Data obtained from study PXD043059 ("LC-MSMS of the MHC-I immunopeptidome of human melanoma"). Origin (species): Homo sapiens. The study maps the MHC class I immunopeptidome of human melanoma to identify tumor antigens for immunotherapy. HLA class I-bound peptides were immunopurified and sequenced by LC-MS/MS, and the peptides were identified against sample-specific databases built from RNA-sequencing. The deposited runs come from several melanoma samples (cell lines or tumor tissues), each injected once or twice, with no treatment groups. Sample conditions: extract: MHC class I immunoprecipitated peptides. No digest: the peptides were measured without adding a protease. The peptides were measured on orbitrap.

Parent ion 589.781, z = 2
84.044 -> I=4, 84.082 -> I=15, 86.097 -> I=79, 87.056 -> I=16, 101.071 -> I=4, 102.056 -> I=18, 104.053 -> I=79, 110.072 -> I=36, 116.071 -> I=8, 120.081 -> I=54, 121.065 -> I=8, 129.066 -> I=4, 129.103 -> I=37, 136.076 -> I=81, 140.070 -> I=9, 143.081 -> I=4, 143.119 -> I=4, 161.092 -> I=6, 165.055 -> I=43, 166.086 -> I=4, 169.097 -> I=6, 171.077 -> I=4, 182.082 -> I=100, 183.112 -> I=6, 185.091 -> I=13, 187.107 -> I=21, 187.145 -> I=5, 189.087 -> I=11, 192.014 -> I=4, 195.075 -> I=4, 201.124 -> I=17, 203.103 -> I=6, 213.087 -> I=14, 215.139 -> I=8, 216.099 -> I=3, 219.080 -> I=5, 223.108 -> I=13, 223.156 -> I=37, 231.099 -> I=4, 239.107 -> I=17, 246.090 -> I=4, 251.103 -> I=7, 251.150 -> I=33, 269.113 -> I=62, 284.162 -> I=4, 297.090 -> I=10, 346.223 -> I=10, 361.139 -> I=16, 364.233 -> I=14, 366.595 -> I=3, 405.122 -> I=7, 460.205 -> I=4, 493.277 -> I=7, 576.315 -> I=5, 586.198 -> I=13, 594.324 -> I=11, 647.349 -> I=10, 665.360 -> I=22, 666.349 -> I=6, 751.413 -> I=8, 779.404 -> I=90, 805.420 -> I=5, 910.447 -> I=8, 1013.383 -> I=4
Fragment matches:
- y(1), 182.08
- y(2), 269.11
- b(2), 251.15
- b(3), 364.23
- b(4), 493.28
- b(5), 594.32
- b(6), 665.36
- b(7), 779.40
- b(8), 910.45
- y(2)-H2O, 251.10
- b(3)-H2O, 346.22
- b(5)-H2O, 576.32
- b(6)-H2O, 647.35
- a(2), 223.16
- a(7), 751.41
- int ET-CO, 203.10
- int ET-H2O, 213.09
- int MS, 219.08
- int ET, 231.10
- int NM, 246.09
- immonium E-H2O, 84.04
- immonium L/I, 86.10
- immonium N, 87.06
- immonium E, 102.06
- immonium M, 104.05
- immonium H, 110.07
- immonium Y, 136.08
Proposed peptide: HIIETANMSY
P(correct): 99%
Close rivals: none found
Chemical formula: C51H79N13O17S | Monoisotopic mass: 1177.5438 Da | Explained intensity: 66% | Bonds covered: 8 of 9 | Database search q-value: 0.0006 | Source protein: NADH-ubiquinone oxidoreductase chain 5 (MT-ND5, P03915) | Protein's organism: Homo sapiens | Neutral mass: 1177.547 Da | Residues whose order the peaks leave open: H1-I2